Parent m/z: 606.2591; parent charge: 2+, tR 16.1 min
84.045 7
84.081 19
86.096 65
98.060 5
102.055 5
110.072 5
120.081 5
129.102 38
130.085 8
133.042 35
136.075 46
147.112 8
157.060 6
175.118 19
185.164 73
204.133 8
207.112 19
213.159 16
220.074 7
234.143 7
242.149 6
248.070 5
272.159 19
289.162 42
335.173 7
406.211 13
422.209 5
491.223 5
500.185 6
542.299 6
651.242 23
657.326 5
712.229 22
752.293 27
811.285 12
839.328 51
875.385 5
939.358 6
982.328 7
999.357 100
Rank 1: VIC(cam)STC(cam)SDNR
How sure: 99%
Other possibilities: none close
Modified residues: carbamidomethylation on C3 and carbamidomethylation on C6
Chemical formula: C45H78N16O19S2
Calculated mass: 1210.5071 Da
Mass error: -2.8 ppm
Bond coverage: 7 of 9
Protein's organism: Mytilus edulis
Observed mass: 1210.504 Da
Order not fixed by the main ion series: V1-I2, S7-D8
Peak labels: 999.36 -> y8 | 185.16 -> a2 | 86.10 -> Imm-L/I | 839.33 -> y7 | 289.16 -> y2 | 133.04 -> Imm-C(cam) | 752.29 -> y6 | 651.24 -> y5 | 175.12 -> y1 | 213.16 -> b2 | 982.33 -> y8-NH3 | 220.07 -> internal C(cam)S-CO | 500.19 -> y8(2+) | 248.07 -> internal C(cam)S | 491.22 -> y4

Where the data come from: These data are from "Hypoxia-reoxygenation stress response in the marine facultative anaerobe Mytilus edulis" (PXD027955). The sample material stems from Mytilus edulis. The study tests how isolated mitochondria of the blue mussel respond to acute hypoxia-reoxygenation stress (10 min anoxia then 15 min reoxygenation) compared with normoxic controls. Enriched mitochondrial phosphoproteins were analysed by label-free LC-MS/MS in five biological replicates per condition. Conditions of this sample: material: digestive gland mitochondria; extract: phosphoprotein enrichment; treatment: normoxic control. The protein sample was treated with trypsin for digestion. The mass spectrometer was Q Exactive.